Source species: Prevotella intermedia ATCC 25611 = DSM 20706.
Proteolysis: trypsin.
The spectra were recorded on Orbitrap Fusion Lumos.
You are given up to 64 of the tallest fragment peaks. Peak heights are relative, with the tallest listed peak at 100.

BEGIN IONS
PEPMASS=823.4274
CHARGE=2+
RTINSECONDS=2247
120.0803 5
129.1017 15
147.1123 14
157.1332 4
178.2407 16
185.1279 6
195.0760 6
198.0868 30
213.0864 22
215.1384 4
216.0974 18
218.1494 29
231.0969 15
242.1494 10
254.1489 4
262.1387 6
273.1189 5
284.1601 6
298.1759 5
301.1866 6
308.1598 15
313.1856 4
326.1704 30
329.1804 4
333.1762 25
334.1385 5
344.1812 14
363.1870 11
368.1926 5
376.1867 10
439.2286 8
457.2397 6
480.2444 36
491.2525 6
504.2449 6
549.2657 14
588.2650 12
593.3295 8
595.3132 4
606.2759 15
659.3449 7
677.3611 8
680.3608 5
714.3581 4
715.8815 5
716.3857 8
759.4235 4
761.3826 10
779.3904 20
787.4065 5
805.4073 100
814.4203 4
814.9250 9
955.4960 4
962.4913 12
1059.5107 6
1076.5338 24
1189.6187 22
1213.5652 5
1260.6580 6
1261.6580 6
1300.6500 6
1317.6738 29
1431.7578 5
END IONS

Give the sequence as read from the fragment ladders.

Precursor m/z 823.4274, charge 2+, neutral mass 1644.840 Da.

y fragments, read from the C-terminus, starting with one water and one proton (19.018):
y1 147.1123: +128.0945 = K
y2 262.1387: +115.0264 = D
y3 363.1870: +101.0483 = T
y4 549.2657: +186.0787 = W
y5 677.3611: +128.0954 = K
y? 962.4913: +285.1302 = perhaps E + R, or V + W (order unknown)
y? 1076.5338: +114.0425 = N
y? 1189.6187: +113.0849 = L/I
y? 1260.6580: +71.0393 = A
y? 1317.6738: +57.0158 = G
From the end of the y ladder to the whole peptide (MH+): 328.17 = a gap, left open

b fragments, read from the N-terminus, starting with one proton (1.007):
b? 216.0974: +215.0901 = perhaps N + T, or Q + S (order unknown)
b? 329.1804: +113.0830 = L/I
b? 457.2397: +128.0593 = perhaps Q, or A + G (order unknown)

The steps fix <215.0901>LGALN<285.1302>KWTDK, where a mass stands for residues that they leave open. Mass does not tell L from I, so L stands for either.

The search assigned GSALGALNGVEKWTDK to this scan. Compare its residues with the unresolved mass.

The gap of 215.0901 is GSA, calculated 215.091.
The gap of 285.1302 is GVE, calculated 285.132.
The peptide's calculated mass is 1644.847 Da.

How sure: confident
Annotation: 147.11 [y1], 262.14 [y2], 363.19 [y3], 549.27 [y4], 677.36 [y5], 962.49 [y8], 1076.53 [y9], 1189.62 [y10], 595.31 [y10++], 1260.66 [y11], 1317.67 [y12], 659.34 [y12++], 715.88 [y13++], 216.10 [b3], 329.18 [b4], 457.24 [b6], 129.10 [y1-H2O], 1059.51 [y9-NH3], 1300.65 [y12-NH3], 198.09 [b3-H2O], 368.19 [b5-H2O], 439.23 [b6-H2O], 301.19 [a4], 814.42 [parent-H2O++], 242.15 [internal ALG], 313.19 [internal ALGA], 716.39 [y13++ isotope], 1261.66 [y11 isotope]